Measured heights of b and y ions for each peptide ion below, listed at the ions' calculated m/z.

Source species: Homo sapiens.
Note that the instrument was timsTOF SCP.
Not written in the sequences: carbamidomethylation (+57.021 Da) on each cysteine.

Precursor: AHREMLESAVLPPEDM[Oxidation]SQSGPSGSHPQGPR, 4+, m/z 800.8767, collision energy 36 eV
434.211	682 "b7++"
513.245	999 "b9++"
562.779	648 "b10++"
1124.552	277 "b10+"
1237.636	526 "b11+"

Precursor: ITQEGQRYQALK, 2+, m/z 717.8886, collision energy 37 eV
260.197	123 "y2+"
331.234	999 "y3+"
813.421	382 "b7+"
963.537	592 "y8+"
1092.580	284 "y9+"
1104.543	333 "b9+"
1175.580	382 "b10+"
1220.638	68 "y10+"

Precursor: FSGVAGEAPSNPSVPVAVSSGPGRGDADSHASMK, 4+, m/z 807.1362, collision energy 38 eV
292.129	529 "b3+"
365.185	987 "y3+"
391.198	594 "b4+"
462.235	376 "b5+"
519.256	664 "b6+"
573.281	517 "y5+"
648.299	300 "b7+"
660.313	646 "y6+"
664.804	776 "y13++"
693.315	370 "y14++"
719.336	629 "b8+"
736.831	658 "y15++"
780.347	564 "y16++"
829.881	664 "y17++"
865.400	599 "y18++"
903.421	441 "b10+"
963.460	999 "y20++"
1017.464	535 "b11+"
1018.426	411 "y10+"
1105.037	558 "y23++"
1201.548	276 "b13+"
1300.617	364 "b14+"

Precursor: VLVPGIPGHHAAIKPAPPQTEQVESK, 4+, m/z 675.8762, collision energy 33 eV
213.160	140 "b2+"
234.145	181 "y2+"
312.228	287 "b3+"
363.187	157 "y3+"
409.281	96 "b4+"
462.256	62 "y4+"
523.262	195 "y9++"
571.788	999 "y10++"
575.330	123 "b12++"
590.314	77 "y5+"
655.833	291 "y12++"
719.357	121 "y6+"
719.880	229 "y13++"
776.422	195 "y14++"
811.941	142 "y15++"
820.405	87 "y7+"
847.460	164 "y16++"
915.989	89 "y17++"
948.463	41 "y8+"
1013.029	207 "y19++"
1045.516	156 "y9+"
1061.556	308 "y20++"
1142.569	70 "y10+"
1146.608	168 "y22++"
1213.606	217 "y11+"
1310.659	144 "y12+"